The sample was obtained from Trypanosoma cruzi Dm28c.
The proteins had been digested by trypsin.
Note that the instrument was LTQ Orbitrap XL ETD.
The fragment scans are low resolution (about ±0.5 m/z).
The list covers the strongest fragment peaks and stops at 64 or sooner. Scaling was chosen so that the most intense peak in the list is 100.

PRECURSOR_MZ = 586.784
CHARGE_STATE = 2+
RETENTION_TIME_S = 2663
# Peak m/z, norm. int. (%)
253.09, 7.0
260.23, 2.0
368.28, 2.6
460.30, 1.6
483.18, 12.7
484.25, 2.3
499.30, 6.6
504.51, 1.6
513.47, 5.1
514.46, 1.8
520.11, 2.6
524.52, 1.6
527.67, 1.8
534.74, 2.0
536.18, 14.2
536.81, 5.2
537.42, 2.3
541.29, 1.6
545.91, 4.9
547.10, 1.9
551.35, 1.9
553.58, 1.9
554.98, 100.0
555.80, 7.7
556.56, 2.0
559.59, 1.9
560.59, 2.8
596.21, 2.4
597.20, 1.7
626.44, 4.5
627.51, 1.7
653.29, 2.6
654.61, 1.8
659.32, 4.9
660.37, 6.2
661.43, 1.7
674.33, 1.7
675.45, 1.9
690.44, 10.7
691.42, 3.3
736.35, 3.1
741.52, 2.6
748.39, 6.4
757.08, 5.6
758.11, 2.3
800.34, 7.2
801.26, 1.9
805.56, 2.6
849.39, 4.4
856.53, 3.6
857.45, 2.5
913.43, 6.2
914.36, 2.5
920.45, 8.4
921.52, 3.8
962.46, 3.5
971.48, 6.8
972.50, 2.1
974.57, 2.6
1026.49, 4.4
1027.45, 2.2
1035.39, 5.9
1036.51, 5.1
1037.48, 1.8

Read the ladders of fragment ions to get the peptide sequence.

The uncharged mass of the precursor at m/z 586.784 (2+) is 1171.553 Da.

Reading the y ions from the C-terminus, with water plus a proton (19.018) as the start:
y2 260.23: +241.21 = a gap (could be K/Q + L/I, in either order)
y? 690.44: +430.21 = an unassigned stretch
y? 805.56: +115.12 = D
y? 920.45: +114.89 = D
Gap between the last y ion and the whole peptide (MH+): 252.11 = a gap (could be D + H, in either order)

b-ion ladder, read starting at the N-terminus, from a single proton (1.007):
b2 253.09: +252.08 = a gap (could be D + H, in either order)
b3 368.28: +115.19 = D
b4 483.18: +114.90 = D
b5 596.21: +113.03 = L/I
b6 653.29: +57.08 = G
b7 800.34: +147.05 = a gap consistent with F, or M(+15.99)
b8 913.43: +113.09 = L/I
b9 1026.49: +113.06 = L/I
MH+ less water exceeds the last b ion by 128.06, corresponding to K/Q

So far the sequence reads [252.08 Da]DDLG[147.05 Da]LL(K/Q), with masses in place of the unread parts. Mass does not tell L from I, so L stands for either.

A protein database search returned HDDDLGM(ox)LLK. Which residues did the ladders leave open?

HD weighs 252.086, for the gap of 252.08.
M(ox) weighs 147.035, for the gap of 147.05.
The whole peptide comes to 1171.554 Da, against 1171.553 measured.

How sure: very high, 99%
Fragment annotation: 260.23 = y2, 690.44 = y6, 805.56 = y7, 920.45 = y8, 253.09 = b2, 368.28 = b3, 483.18 = b4, 596.21 = b5, 653.29 = b6, 800.34 = b7, 913.43 = b8, 1026.49 = b9, 484.25 = b4 isotope, 691.42 = y6 isotope, 801.26 = b7 isotope, 914.36 = b8 isotope, 921.52 = y8 isotope, 1027.45 = b9 isotope